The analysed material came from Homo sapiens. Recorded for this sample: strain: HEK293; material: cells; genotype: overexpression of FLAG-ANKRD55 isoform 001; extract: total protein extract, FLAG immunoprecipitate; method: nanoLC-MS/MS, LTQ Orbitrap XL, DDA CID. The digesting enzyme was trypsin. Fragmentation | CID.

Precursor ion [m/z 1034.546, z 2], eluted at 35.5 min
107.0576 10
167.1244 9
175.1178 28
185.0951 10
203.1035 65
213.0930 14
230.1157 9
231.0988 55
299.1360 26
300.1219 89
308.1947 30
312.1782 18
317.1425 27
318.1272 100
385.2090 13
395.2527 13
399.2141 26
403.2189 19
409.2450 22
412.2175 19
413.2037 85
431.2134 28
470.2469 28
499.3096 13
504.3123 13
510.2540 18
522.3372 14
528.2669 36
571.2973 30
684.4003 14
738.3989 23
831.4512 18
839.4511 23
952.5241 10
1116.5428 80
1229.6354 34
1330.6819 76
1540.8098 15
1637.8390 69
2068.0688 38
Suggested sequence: TQ[+0.9840]SLPPITLGNNFLTASHR, probability 95%
Molecular formula: C91H146N26O29 | Monoisotopic mass: 2067.0749 Da | Matched intensity: 79% | Observed mass: 2067.077 Da
Fragment matches: [(175.1178, "y1"), (312.1782, "y2"), (399.2141, "y3"), (470.2469, "y4"), (571.2973, "y5"), (831.4512, "y7"), (1116.5428, "y10"), (1229.6354, "y11"), (1330.6819, "y12"), (1540.8098, "y14"), (231.0988, "b2"), (318.1272, "b3"), (431.2134, "b4"), (528.2669, "b5"), (738.3989, "b7"), (839.4511, "b8"), (952.5241, "b9"), (300.1219, "b3-H2O"), (413.2037, "b4-H2O"), (510.2540, "b5-H2O"), (203.1035, "a2"), (403.2189, "a4"), (2068.0688, "parent"), (308.1947, "int. LPP"), (409.2450, "int. PPIT")]